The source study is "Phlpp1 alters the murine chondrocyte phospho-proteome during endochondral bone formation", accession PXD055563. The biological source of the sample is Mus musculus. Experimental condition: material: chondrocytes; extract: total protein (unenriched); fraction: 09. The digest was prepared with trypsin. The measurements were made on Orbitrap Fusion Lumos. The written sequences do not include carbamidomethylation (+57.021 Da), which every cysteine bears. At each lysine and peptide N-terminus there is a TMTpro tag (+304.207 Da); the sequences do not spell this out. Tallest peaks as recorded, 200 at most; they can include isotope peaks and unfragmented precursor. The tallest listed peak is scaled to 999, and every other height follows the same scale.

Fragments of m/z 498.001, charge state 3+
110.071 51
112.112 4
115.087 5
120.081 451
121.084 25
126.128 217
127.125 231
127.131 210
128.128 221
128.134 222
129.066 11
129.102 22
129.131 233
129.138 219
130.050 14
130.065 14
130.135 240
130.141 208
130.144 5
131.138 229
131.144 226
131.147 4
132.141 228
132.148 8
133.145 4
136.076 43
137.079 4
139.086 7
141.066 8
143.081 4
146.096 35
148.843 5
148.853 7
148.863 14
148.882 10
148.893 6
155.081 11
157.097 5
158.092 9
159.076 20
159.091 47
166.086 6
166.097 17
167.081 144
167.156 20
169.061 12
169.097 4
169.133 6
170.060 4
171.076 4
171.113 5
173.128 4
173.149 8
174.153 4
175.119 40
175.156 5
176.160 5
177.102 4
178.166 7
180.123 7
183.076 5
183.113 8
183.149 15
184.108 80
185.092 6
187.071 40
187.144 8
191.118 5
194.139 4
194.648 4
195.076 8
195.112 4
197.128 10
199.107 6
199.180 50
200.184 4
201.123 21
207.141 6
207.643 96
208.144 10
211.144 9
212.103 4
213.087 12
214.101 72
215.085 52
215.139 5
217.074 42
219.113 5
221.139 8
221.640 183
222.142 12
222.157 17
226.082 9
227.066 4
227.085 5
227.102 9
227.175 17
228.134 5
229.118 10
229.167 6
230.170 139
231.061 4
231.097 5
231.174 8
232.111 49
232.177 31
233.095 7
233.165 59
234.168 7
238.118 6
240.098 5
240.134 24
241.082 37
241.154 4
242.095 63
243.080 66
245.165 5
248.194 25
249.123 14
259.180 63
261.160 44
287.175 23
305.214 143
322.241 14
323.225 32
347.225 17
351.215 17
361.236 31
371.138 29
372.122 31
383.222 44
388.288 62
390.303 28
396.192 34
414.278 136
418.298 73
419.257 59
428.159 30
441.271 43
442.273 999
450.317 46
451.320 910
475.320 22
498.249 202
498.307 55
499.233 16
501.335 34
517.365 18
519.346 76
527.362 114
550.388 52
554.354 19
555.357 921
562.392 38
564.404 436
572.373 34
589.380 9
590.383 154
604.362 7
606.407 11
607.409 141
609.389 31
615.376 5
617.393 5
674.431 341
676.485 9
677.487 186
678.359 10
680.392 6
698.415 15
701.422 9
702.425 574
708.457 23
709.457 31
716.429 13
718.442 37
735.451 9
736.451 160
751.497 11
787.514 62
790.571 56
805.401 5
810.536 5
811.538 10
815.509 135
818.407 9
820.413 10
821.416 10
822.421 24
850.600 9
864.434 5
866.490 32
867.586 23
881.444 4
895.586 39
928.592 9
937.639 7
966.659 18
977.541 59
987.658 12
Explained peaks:
451.320: y1
564.404: y2
677.487: y3
790.571: y4
937.639: y5
442.273: b1
221.640: b1²⁺
555.357: b2
702.425: b3
815.509: b4
928.592: b5
414.278: a1
527.362: a2
674.431: a3
787.514: a4
199.180: internal-LL-CO
227.175: internal-LL
233.165: internal-LF-CO
261.160: internal-LF
110.071: imm H
120.081: imm F
305.214: intact tag
126.128: reporter ion
127.125: reporter ion
127.131: reporter ion
128.128: reporter ion
128.134: reporter ion
129.131: reporter ion
129.138: reporter ion
130.135: reporter ion
130.141: reporter ion
130.144: reporter ion
131.138: reporter ion
131.144: reporter ion
131.147: reporter ion
132.141: reporter ion
132.148: reporter ion
133.145: reporter ion
121.084: imm F isotope
200.184: internal-LL-CO isotope
222.142: b1²⁺ isotope
234.168: internal-LF-CO isotope
Possible peptides:
- HLFLLLK: 99%
Molecular formula: C61[13C]14H124N12[15N]4O14; Calculated mass: 1490.9834 Da; Explained intensity: 69%; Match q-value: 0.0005; Source protein: Small subunit processome component 20 homolog (Utp20, Q5XG71); Residues: 2158-2164; Residues the ladder does not order: none